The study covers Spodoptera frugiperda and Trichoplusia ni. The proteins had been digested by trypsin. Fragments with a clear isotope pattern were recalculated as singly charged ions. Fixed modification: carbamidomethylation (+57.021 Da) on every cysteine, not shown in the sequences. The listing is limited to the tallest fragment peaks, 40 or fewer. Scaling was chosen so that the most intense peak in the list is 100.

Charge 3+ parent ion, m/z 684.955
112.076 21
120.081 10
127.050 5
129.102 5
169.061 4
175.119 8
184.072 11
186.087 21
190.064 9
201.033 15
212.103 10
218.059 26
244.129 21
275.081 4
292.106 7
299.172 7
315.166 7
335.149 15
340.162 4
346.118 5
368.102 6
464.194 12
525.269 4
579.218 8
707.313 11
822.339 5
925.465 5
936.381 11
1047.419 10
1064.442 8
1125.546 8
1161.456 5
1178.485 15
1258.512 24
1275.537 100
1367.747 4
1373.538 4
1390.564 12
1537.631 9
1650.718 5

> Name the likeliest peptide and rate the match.
1. GCGQLFDPNQNDKDECR	confident

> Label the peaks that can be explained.
175.119 y1
335.149 y2
464.194 y3
579.218 y4
707.313 y5
822.339 y6
936.381 y7
1064.442 y8
1178.485 y9
1275.537 y10
1390.564 y11
1537.631 y12
1650.718 y13
218.059 b2
275.081 b3
1047.419 y8-NH3
1161.456 y9-NH3
1258.512 y10-NH3
1373.538 y11-NH3
190.064 a2
186.087 GQ internal
212.103 PN internal
244.129 DK internal
299.172 GQL internal
340.162 PNQ internal
346.118 CGQ internal
120.081 Imm-F

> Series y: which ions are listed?
y1, y2, y3, y4, y5, y6, y7, y8, y9, y10, y11, y12 and y13.

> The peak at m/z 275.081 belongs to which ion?
The peak at m/z 275.081 is the ion b3, which here means the first 3 residues (GCG), charge 1+.

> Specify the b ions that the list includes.
b2 and b3.